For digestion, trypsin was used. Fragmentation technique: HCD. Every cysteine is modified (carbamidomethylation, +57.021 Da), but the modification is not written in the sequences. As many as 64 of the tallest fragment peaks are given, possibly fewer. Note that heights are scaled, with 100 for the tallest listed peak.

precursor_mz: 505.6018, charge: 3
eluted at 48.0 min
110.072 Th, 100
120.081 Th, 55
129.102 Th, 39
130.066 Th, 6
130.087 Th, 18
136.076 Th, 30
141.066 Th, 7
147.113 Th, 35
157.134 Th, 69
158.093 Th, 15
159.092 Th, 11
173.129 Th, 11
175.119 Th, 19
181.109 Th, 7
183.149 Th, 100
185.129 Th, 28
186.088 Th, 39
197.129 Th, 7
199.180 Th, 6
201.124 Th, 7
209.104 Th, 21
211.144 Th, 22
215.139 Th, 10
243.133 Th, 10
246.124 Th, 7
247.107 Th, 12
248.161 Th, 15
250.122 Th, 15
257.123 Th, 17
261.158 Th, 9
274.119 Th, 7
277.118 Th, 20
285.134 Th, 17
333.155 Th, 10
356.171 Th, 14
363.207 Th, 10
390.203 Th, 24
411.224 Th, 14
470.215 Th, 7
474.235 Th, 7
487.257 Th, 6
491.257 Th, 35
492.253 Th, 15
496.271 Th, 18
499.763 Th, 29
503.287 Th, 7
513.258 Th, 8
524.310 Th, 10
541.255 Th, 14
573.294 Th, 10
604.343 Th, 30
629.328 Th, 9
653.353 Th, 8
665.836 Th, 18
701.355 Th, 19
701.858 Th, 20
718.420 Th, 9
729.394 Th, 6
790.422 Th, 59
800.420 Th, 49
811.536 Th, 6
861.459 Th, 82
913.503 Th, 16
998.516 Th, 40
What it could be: {"LANAFHAWLTNTR": 0.99}
Precursor mass error: +3.0 ppm
Bonds covered: 9 of 12
Measured neutral mass: 1513.784 Da
Fragment ions:
110.072  H immonium
120.081  F immonium
157.134  a2
158.093  y1-NH3
159.092  W immonium
175.119  y1
181.109  HA-CO internal
185.129  b2
186.088  AN internal
197.129  LT-H2O internal
209.104  HA internal
215.139  LT internal
257.123  ANA internal
285.134  FH internal
333.155  NAF internal
356.171  AFH internal
470.215  NAFH internal
474.235  y4-NH3
491.257  y4
499.763  y8²⁺
573.294  y9²⁺
604.343  y5
665.836  y11²⁺
701.355  y12²⁺
701.858  y12²⁺ M+1
790.422  y6
861.459  y7
998.516  y8